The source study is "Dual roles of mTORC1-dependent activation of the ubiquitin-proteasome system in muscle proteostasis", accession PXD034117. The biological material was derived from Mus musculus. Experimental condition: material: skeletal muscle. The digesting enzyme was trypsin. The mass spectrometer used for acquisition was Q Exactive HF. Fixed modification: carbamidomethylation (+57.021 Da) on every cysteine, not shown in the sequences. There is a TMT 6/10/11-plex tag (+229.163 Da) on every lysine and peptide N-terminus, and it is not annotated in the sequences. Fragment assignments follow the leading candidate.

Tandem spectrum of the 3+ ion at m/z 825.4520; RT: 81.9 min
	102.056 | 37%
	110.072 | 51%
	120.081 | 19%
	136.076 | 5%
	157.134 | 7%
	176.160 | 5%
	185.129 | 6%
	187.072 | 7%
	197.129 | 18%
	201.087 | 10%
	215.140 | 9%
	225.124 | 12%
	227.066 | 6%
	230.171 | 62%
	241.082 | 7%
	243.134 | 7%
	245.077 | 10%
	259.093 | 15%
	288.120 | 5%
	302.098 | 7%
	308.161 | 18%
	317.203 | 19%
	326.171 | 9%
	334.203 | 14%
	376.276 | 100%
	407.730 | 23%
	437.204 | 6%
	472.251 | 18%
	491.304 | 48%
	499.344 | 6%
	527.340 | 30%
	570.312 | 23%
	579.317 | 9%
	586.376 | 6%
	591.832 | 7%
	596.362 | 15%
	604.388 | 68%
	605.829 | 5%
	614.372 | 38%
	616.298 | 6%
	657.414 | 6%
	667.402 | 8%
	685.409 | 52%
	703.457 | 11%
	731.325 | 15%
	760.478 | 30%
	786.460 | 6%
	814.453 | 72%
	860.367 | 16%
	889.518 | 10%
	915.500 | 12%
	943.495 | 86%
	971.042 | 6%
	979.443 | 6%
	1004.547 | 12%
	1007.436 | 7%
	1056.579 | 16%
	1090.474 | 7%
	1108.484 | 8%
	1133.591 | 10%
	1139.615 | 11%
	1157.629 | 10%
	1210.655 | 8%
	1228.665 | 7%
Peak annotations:
376.28,y1
943.50,b7
814.45,b6
604.39,y3
230.17,whole tag
685.41,b5
491.30,y2
614.37,b4
102.06,immonium E
527.34,b3
760.48,y5
317.20,b1
197.13,int. LT-H2O
1056.58,b8
259.09,int. EE
596.36,b4-H2O
915.50,a7
1004.55,y7
225.12,int. EL-H2O
1139.62,b9-H2O
703.46,y4
245.08,int. ED
1133.59,y8
889.52,y6
201.09,int. AE
1157.63,b9
215.14,int. LT
1210.66,b10-H2O
667.40,b5-H2O
302.10,int. DEG
1228.67,b10
157.13,int. AI-CO
241.08,int. EE-H2O
187.07,int. EG
243.13,int. EL
786.46,a6
657.41,a5
586.38,y3-H2O
227.07,int. ED-H2O
499.34,a3
185.13,int. AI
288.12,int. SAE
Candidate sequences: {"SPLSAEELTAIEDEGVLDK": 0.99}
Mods: only the fixed ones
Matched intensity: 76%
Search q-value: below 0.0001
Source protein: Smoothelin (Smtn, Q921U8)